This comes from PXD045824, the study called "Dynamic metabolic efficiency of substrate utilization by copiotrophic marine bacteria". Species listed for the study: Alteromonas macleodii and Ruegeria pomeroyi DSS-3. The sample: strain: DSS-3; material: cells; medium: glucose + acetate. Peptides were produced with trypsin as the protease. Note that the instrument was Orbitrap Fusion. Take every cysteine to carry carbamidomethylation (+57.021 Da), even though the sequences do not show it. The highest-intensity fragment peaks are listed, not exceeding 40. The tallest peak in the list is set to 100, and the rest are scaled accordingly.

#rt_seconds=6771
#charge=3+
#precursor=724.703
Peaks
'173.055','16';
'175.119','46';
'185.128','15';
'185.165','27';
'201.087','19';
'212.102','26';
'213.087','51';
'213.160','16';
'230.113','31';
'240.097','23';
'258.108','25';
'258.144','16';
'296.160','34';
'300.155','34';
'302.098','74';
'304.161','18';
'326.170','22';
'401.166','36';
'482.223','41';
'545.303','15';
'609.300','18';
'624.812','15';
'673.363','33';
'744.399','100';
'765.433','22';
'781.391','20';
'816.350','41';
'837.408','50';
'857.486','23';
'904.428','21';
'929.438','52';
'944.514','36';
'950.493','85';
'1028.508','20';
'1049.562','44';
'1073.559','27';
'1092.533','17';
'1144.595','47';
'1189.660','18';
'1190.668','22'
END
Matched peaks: {"175.119": "y1 +R", "304.161": "y2 +E", "545.303": "y4 +QL", "673.363": "y5 +Q", "744.399": "y6 +A", "857.486": "y7 +I", "944.514": "y8 +S", "1073.559": "y9 +E", "1144.595": "y10 +A", "816.350": "b7", "929.438": "b8 +L", "1028.508": "b9 +V", "300.155": "internal VAE"}
Call: KPEM[+15.9949]DAQLVAESIAQQLER
Confidence: 0.99
Also possible: nothing close
Modifications: oxidation on M4
Chemical formula: C91H154N26O33S
Matched intensity: 38%
Cleavages seen: 11 of 18
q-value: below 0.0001
Taxon: Ruegeria pomeroyi
Observed mass: 2171.087 Da
Likely interfering peptide: DGEVVLIDEFTGR (2+), giving b2 173.055, b3 302.098, b4 401.166, y5 609.300, y7 837.408, y8 950.493, y9 1049.562